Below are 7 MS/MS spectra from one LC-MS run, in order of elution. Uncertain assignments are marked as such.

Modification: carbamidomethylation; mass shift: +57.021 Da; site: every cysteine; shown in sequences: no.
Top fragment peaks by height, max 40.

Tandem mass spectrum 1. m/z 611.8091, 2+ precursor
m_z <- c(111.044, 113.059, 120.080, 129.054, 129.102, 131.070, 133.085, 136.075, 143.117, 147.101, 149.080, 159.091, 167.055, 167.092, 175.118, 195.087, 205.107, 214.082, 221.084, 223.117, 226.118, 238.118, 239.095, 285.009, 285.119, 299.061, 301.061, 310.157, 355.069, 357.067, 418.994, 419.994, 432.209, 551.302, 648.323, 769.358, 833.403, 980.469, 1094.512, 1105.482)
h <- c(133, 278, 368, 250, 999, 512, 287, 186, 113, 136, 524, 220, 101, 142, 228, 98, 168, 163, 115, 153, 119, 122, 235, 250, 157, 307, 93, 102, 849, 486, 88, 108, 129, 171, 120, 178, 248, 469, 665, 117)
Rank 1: KNFGQWTWR (high)
Modified residues: none | Monoisotopic mass: 1221.6043 Da | Mass error: -0.6 ppm | Backbone bonds with an ion: 5 of 8
Fragment annotation:
y1	175.118
y4	648.323
y6	833.403
y7	980.469
y8	1094.512
b2-17	226.118
F immonium	120.080
W immonium	159.091

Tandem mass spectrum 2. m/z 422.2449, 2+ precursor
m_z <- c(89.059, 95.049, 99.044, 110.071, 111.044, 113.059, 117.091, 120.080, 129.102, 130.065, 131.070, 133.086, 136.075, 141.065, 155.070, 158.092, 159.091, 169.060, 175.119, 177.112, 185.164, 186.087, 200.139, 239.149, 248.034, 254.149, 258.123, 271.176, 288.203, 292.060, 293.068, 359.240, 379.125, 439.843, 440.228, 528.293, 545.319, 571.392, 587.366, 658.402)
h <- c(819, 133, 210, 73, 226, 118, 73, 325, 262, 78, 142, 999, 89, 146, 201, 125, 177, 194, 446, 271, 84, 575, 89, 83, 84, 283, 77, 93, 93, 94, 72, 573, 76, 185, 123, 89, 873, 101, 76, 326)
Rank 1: ANIWALR (high)
Modified residues: none | Monoisotopic mass: 842.4763 Da | Mass error: -1.2 ppm | Backbone bonds with an ion: 5 of 6 | Species: Drosophila melanogaster
Fragment annotation:
y1	175.119
y2	288.203
y3	359.240
y4	545.319
y5	658.402
b2	186.087
y4-17	528.293
b2-17	169.060
a2	158.092
a3	271.176
W immonium	159.091

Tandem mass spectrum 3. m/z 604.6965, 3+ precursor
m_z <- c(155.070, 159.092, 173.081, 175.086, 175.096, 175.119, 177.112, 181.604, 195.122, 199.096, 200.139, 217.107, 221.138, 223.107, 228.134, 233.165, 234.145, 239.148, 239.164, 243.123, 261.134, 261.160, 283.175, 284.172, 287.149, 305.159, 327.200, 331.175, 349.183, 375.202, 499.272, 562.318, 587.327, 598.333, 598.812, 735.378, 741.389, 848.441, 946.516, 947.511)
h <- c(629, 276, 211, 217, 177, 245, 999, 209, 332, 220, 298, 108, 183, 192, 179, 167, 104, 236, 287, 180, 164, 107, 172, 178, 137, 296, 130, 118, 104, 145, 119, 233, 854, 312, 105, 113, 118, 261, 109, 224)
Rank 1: no reliable match

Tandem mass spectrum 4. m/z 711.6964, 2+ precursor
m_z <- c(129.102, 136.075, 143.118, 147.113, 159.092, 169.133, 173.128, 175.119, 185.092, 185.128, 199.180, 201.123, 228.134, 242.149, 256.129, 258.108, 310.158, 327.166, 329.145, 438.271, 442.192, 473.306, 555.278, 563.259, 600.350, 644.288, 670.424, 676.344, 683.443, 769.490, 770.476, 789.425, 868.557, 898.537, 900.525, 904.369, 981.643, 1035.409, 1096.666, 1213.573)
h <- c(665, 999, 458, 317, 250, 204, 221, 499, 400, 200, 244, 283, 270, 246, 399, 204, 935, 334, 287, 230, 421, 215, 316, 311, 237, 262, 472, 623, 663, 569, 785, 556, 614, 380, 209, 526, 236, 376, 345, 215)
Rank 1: unidentified

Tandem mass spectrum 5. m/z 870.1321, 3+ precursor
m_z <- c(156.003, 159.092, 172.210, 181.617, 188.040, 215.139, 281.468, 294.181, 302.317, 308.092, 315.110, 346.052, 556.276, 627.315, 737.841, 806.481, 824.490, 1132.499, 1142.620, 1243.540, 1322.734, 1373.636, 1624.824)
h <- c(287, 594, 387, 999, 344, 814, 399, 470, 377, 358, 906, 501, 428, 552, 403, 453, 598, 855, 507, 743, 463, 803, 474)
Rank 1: ELIQLNLLNIALQNNNYADFFK (high)
Modified residues: none | Monoisotopic mass: 2607.3697 Da | Mass error: +1.8 ppm | Backbone bonds with an ion: 6 of 21 | Species: Drosophila melanogaster
Fragment annotation:
y2	294.181
y4	556.276
y5	627.315
y9	1132.499
y11	1373.636
b7	824.490
y10-17	1243.540
b7-18	806.481
a2	215.139

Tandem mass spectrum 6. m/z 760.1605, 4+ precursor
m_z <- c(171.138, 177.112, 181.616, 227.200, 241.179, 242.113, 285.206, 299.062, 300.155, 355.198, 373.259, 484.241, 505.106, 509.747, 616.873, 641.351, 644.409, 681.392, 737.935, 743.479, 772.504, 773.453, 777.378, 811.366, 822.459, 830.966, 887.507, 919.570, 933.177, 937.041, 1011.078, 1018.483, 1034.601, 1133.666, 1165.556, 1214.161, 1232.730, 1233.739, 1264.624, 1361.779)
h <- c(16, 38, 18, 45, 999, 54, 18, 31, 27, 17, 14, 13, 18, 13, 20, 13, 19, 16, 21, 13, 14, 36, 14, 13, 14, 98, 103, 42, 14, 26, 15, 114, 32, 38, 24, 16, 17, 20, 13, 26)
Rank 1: [+42.0106]-AQIEKYQDFVIDALEVVDFKLIRDK (very high)
Modified residues: acetylation on the N-terminus | Monoisotopic mass: 3036.6172 Da | Mass error: -1.4 ppm | Backbone bonds with an ion: 16 of 24
Fragment annotation:
y5	644.409
y6	772.504
y7	919.570
y8	1034.601
y9	1133.666
y10	1232.730
y10^2	616.873
y11	1361.779
y11^2	681.392
y12^2	737.935
y13^2	773.453
y14^2	830.966
y15^2	887.507
y16^2	937.041
b2	242.113
b3	355.198
b4	484.241
b8	1018.483
b8^2	509.747
b9	1165.556
b10	1264.624
y14-17^2	822.459
int IDA	300.155
y10 iso1	1233.739

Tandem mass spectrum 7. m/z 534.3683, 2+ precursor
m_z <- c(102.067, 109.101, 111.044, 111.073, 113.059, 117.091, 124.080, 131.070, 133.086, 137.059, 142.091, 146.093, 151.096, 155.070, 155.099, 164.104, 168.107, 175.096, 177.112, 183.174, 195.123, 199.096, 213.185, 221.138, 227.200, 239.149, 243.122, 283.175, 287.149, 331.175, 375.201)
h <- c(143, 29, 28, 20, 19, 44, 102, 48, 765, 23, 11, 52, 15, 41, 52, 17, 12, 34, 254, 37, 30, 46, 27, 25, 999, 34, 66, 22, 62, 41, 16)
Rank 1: unassigned

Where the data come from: Organism: Drosophila melanogaster. TurboID proximity labeling in Drosophila ovaries was used to map the proximal proteome of the piRNA biogenesis endoribonuclease Zucchini (Zuc). Biotinylated peptides from ovaries expressing Zuc-TurboID were compared with a control TurboID construct, here a nuclear export signal (NES) TurboID. Sample details: material: ovary; extract: streptavidin-enriched biotinylated peptides. Peptides were produced with trypsin as the protease. These are HCD spectra acquired on Orbitrap Eclipse.